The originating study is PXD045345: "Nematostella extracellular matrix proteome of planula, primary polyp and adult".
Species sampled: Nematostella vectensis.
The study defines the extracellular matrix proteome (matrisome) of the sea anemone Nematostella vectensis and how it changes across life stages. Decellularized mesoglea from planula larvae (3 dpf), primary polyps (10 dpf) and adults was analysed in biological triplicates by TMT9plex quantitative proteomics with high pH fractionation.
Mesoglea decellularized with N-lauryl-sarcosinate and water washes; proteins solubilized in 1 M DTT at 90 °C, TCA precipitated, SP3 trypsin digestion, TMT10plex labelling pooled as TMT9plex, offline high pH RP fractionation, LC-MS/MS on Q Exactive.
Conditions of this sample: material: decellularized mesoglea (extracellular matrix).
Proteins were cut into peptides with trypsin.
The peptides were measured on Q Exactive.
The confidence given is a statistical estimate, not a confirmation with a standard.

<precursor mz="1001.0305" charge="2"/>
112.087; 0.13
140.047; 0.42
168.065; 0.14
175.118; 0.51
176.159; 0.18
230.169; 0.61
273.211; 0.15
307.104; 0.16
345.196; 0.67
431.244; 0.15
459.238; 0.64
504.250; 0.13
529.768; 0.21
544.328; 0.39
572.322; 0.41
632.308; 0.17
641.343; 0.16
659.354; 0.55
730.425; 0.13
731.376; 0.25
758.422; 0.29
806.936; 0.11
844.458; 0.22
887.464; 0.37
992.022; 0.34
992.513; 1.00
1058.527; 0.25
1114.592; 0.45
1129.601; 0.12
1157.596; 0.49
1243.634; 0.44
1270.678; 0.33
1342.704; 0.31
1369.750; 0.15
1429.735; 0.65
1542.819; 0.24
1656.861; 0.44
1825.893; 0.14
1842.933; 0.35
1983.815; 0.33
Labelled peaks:
175.12 → y1 +R
504.25 → y4 +NSQ
632.31 → y5 +Q
731.38 → y6 +V
844.46 → y7 +I
1114.59 → y10 +NGV
1243.63 → y11 +E
1342.70 → y12 +V
1429.74 → y13 +S
1542.82 → y14 +L
1656.86 → y15 +N
345.20 → b1 +[TMT6plex]-D
459.24 → b2 +N
572.32 → b3 +L
659.35 → b4 +S
758.42 → b5 +V
887.46 → b6 +E
1058.53 → b8 +NG
1157.60 → b9 +V
1270.68 → b10 +I
1369.75 → b11 +V
641.34 → b4-H2O
431.24 → a2
544.33 → a3
730.43 → a5
1129.60 → a9
992.02 → prec-H2O++
992.51 → prec-NH3++
112.09 → imm R-NH3
230.17 → tag ion
Plausible peptides:
1. [TMT6plex]-DNLSVENGVIVQNSQR: secure, 99%
Molecular formula: C80[13C]4H142N25[15N]O30
Precursor mass error: -1.3 ppm
Backbone bonds with an ion: 12 of 15
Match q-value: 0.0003
Source protein: Dynein heavy chain (NEMVEDRAFT_v1g229146, A7S0Y2)
Protein's organism: Nematostella vectensis
Observed mass: 2000.046 Da